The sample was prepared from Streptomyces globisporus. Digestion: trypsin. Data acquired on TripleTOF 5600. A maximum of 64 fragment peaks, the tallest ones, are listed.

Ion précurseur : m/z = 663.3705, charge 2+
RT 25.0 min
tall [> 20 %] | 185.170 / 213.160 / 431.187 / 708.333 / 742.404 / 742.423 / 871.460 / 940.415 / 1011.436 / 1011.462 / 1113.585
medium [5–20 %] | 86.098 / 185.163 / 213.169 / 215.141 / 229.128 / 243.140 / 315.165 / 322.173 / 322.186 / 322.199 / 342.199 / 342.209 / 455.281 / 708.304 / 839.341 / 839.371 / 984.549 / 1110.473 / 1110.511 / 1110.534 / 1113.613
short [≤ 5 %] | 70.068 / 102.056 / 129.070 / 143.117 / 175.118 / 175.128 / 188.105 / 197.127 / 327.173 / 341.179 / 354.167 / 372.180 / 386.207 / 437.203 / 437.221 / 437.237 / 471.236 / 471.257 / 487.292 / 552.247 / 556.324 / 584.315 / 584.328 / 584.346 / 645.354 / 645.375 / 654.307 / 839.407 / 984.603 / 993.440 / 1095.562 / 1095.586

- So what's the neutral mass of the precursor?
  1324.726 Da = 2 × (m/z − 1.00728).

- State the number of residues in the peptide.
  Peptide length = 12 residues.

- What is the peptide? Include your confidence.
  IVELEPSAAIQR (99%)

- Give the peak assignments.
  742.423: y7
1113.585: y10
213.160: b2
871.460: y8
984.549: y9
86.098: Imm-L/I
342.199: b3
185.163: a2
455.281: b4
487.292: y4
175.118: y1
1095.586: y10-H2O
584.328: b5
102.056: Imm-E
70.068: Imm-P
645.375: y6
Further peaks fit a co-eluting peptide: TNVATMGVDDFR/2 at m/z 663.31, with b3 315.165, y2 322.186, y6 708.333, y7 839.371, y8 940.415